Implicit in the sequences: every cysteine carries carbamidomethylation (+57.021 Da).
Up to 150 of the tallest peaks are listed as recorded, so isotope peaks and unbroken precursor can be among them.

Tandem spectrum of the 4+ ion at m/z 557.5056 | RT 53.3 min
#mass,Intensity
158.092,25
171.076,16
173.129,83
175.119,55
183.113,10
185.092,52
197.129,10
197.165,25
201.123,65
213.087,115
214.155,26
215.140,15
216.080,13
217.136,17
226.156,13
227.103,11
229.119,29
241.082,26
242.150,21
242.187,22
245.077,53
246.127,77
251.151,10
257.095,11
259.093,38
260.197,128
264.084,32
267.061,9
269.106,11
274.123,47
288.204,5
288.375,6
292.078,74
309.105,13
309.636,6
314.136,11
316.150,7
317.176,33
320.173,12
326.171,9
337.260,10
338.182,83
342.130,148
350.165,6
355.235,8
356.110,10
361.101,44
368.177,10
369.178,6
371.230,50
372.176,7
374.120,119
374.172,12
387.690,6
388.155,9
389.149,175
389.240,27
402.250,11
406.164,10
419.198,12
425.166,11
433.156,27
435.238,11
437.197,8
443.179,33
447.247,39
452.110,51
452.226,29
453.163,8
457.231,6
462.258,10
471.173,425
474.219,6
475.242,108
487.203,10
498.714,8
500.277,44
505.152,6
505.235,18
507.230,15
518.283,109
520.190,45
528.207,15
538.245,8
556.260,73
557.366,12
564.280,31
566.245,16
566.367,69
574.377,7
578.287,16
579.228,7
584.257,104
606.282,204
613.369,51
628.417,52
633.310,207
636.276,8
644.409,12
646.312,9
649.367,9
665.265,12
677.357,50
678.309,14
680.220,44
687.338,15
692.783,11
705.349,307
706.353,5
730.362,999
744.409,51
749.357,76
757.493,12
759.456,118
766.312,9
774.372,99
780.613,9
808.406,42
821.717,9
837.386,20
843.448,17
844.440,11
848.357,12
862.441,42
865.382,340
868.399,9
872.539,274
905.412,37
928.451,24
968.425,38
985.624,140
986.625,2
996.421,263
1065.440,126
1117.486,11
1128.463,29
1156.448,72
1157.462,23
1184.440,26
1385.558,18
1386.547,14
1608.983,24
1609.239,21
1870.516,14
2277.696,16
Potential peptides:
- SIHHMVCMCLDIPDEEIK (confident)
Modifications: only the fixed ones
Chemical formula: C93H151N25O30S4
Matched intensity: 68%
Bond coverage: 14 of 17
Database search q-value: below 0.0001
Measured neutral mass: 2225.993 Da
Order not shown by the fragments: S1-I2, L10-D11, I17-K18
Fragment assignments: 260.197 y2; 389.240 y3; 518.283 y4; 633.310 y5; 730.362 y6; 843.448 y7; 201.123 b2; 338.182 b3; 475.242 b4; 606.282 b5; 705.349 b6; 865.382 b7; 996.421 b8; 498.714 b8++; 1156.448 b9; 692.783 b11++; 242.187 y2-H2O; 371.230 y3-H2O; 183.113 b2-H2O; 320.173 b3-H2O; 457.231 b4-H2O; 229.119 b4-H2O++; 687.338 b6-H2O; 173.129 a2; 447.247 a4; 578.287 a5; 677.357 a6; 837.386 a7; 968.425 a8; 1128.463 a9; 185.092 internal-PD-CO; 213.087 internal-PD; 241.082 internal-EE-H2O; 245.077 internal-DE; 246.127 internal-CL-CO; 259.093 internal-EE; 264.084 internal-CM-CO; 269.106 internal-HM; 274.123 internal-CL; 292.078 internal-CM; 326.171 internal-DIP; 342.130 internal-PDE; 356.110 internal-DEE-H2O; 368.177 internal-HMV; 372.176 internal-EEI; 374.120 internal-DEE; 389.149 internal-CLD; 406.164 internal-HHM; 452.110 internal-CMC; 471.173 internal-PDEE; 487.203 internal-DEEI; 505.235 internal-HHMV; 520.190 internal-MCLD; 528.207 internal-HMVC; 584.257 internal-PDEEI; 706.353 b6 isotope
Apparently also in the isolation window: IHSNPEAIMLELM(ox)R, charge 3, m/z 557.29; its peaks: 175.119 y1; 251.151 b2; 435.238 y3; 452.226 b4; 564.280 y4; 749.357 b7; 808.406 y6; 862.441 b8

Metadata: Organism: Schistosoma mansoni. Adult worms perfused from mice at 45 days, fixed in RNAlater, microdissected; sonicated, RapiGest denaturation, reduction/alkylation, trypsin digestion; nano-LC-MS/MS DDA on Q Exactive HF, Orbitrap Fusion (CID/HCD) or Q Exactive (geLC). The sample: material: esophageal fragment; time: adult, 45 days after mouse infection. Proteins were digested with trypsin.